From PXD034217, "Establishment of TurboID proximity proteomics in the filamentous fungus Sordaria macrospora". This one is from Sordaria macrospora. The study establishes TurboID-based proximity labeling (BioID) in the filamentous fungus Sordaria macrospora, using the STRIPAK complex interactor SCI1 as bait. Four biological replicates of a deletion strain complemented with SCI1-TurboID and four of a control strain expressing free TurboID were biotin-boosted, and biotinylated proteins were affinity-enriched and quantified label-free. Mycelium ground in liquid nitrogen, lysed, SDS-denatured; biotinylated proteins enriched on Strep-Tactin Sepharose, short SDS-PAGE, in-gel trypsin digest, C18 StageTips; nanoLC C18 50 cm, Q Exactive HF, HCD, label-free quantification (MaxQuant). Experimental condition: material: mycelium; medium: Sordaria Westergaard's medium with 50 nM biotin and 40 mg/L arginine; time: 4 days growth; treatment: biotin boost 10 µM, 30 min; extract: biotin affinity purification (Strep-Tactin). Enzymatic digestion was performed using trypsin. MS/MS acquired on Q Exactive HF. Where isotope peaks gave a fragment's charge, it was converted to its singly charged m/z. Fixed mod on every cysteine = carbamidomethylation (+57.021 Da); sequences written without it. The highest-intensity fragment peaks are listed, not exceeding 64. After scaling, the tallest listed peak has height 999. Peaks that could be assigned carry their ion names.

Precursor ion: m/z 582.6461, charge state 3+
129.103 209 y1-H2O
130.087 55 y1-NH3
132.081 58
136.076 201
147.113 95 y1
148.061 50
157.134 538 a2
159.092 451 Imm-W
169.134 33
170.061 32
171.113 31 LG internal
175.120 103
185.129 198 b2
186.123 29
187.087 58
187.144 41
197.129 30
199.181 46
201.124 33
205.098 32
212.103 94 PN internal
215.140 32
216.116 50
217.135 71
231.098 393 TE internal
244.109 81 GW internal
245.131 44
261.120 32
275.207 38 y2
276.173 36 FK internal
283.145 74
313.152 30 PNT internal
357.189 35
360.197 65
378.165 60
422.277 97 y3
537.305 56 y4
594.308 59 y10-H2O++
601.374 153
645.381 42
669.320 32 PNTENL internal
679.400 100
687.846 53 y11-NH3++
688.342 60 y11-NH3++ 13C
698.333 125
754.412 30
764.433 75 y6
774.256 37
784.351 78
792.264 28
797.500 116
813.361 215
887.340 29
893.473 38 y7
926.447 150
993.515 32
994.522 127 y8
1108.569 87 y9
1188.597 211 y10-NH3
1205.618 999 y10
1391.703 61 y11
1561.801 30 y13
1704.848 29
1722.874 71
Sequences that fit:
1. AILGWPNTENLDFKK, near certain, 99%
Modified residues: none
Theoretical neutral mass: 1744.9148 Da
Bond coverage: 11 of 14
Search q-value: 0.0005
Protein match: Valine--tRNA ligase, mitochondrial (SMACR_05409, A0A8S8ZMW2)
Taxon: Sordaria macrospora
Precursor neutral mass: 1744.916 Da
Termini: one end was not made by the enzyme